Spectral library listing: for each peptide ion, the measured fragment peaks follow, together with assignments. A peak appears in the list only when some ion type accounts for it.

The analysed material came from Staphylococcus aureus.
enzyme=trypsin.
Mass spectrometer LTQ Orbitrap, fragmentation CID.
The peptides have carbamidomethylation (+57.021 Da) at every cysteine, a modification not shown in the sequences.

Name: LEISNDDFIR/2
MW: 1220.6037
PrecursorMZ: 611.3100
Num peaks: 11
215.139 13 a2
243.134 25 b2
356.219 7 b3
490.247 31 y8++
550.299 6 y4
665.328 7 y5
672.325 5 b6
779.369 15 y6
866.401 72 y7
979.486 100 y8
1047.505 8 b9
Posterior probability: 0.99